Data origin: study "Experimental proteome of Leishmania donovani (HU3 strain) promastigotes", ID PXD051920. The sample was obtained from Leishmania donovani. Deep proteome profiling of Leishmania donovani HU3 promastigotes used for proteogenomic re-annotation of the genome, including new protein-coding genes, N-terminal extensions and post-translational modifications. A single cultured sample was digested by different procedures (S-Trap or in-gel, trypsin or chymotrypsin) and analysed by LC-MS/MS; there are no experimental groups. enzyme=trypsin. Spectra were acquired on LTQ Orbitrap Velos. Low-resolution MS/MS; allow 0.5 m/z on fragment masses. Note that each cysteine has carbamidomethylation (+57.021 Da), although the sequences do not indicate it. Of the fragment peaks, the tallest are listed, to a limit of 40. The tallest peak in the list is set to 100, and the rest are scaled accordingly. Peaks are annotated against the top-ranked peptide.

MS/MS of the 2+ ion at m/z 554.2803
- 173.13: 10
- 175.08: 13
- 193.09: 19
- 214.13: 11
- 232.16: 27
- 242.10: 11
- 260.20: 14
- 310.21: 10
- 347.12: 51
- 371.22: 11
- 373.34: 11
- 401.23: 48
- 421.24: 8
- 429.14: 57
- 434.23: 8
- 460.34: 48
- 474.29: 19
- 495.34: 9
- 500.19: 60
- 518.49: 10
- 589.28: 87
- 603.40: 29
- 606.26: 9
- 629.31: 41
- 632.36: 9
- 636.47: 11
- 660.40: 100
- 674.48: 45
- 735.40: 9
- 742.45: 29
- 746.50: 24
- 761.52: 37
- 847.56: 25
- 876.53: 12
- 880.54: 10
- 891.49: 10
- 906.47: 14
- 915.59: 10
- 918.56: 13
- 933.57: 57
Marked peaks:
ion	m/z
y2 +LK	260.20
y3 +L	373.34
y4 +T	474.29
y5 +E	603.40
y6 +A	674.48
y7 +S	761.52
y8 +D	876.53
y9 +G	933.57
b2 +SS	175.08
b3 +G	232.16
b4 +D	347.12
b5 +S	434.23
b8 +AET	735.40
b3-H2O	214.13
a7	606.26
Match: SSGDSAETLLK (secure)
Mods: none; Chemical formula: C45H78N12O20; Theoretical neutral mass: 1106.5455 Da; Cleavages seen: 8 of 10; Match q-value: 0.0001; Protein match: Prefoldin subunit 3 (CGC20_5165, A0A3Q8IC74); Location: 35-45; Precursor neutral mass: 1106.546 Da; Order not shown by the fragments: L10-K11